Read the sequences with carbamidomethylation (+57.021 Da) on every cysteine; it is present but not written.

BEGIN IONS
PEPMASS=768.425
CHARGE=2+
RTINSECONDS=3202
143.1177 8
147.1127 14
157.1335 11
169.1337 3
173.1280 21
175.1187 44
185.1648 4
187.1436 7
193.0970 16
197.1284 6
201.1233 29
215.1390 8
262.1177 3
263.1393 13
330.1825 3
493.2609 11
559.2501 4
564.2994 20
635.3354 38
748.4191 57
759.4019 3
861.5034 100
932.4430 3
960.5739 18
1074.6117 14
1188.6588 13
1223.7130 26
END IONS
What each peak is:
147.1127,y1
493.2609,y5
564.2994,y6
635.3354,y7
748.4191,y8
861.5034,y9
960.5739,y10
1074.6117,y11
1188.6588,y12
201.1233,b2
330.1825,b3-H2O
559.2501,b5-NH3
173.1280,a2
262.1177,int(FN)
Hits:
- VTFNNVIIAAGSTTK (very high, 99%)
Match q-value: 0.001 | Stretches of unproven order: V1-T2, G11-T14

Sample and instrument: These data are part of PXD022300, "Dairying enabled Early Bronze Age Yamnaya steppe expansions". Experimental condition: organism: Homo sapiens; material: dental calculus (ancient). Digested with trypsin. Data were collected on Q Exactive HF.